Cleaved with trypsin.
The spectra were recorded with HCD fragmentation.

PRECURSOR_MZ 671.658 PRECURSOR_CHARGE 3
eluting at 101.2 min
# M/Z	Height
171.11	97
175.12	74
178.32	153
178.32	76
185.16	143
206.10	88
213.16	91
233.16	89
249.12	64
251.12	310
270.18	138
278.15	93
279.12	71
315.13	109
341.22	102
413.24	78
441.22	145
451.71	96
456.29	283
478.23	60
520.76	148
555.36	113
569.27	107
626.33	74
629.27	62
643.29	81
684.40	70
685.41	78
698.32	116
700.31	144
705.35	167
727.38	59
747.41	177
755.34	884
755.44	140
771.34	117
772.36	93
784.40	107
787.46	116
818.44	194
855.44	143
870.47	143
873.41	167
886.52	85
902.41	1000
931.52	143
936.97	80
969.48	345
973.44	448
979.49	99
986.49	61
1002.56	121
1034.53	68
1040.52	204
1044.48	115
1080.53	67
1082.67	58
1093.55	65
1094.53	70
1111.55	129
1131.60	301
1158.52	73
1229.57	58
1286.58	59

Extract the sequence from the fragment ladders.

The 3+ precursor at m/z 671.658 corresponds to a neutral mass of 2011.952 Da.

The y ladder begins at 19.018 (water plus a proton) and is read from the C-terminus:
y2 278.15: +259.13 = a mass that would fit K + M
y3 441.22: +163.07 = Y
y4 569.27: +128.05 = Q
y5 698.32: +129.05 = E
y6 755.34: +57.02 = G
y7 902.41: +147.07 = F
y8 973.44: +71.03 = A
y9 1044.48: +71.04 = A
y10 1158.52: +114.04 = N
y ion 1286.58: +128.06 = a mass that would fit Q, or A + G
Last y -> MH+ (whole peptide): 726.38 = a gap of unknown composition

b ladder, starting at 1.007 for a proton, read from the N-terminus:
b2 171.11: +170.10 = a mass that would fit A + V, or G + L/I
b3 270.18: +99.07 = V
b4 341.22: +71.04 = A
b ion 626.33: +285.11 = a gap of unknown composition
b ion 727.38: +101.05 = T
b ion 784.40: +57.02 = G
b ion 855.44: +71.04 = A
b ion 969.48: +114.04 = N
b ion 1040.52: +71.04 = A
b ion 1111.55: +71.03 = A

The steps fix [gap 170.10]VA[gap 285.11]TGANAAFGEQY[gap 259.13], where a mass stands for residues that they leave open.

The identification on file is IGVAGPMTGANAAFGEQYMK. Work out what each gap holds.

Gap 170.10 -> IG (170.106)
Gap 285.11 -> GPM (285.115)
Gap 259.13 -> MK (259.135)
The peptide's calculated mass is 2011.950 Da.

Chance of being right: 99%
Interpreted peaks: 278.15 [y2]; 441.22 [y3]; 569.27 [y4]; 698.32 [y5]; 755.34 [y6]; 902.41 [y7]; 451.71 [y7^2]; 973.44 [y8]; 1044.48 [y9]; 1158.52 [y10]; 1286.58 [y12]; 171.11 [b2]; 270.18 [b3]; 341.22 [b4]; 626.33 [b7]; 727.38 [b8]; 784.40 [b9]; 855.44 [b10]; 969.48 [b11]; 1040.52 [b12]; 1111.55 [b13]; 1093.55 [b13-H2O]; 1094.53 [b13-NH3]; 315.13 [GEQ internal]
Probable co-eluting peptide: MFESAEIGHAIDKDTYDAEVPALR, 4+, precursor 670.33. Ions: 175.12 [y1]; 279.12 [b2]; 456.29 [y4]; 555.36 [y5]; 684.40 [y6]; 755.44 [y7]; 870.47 [y8]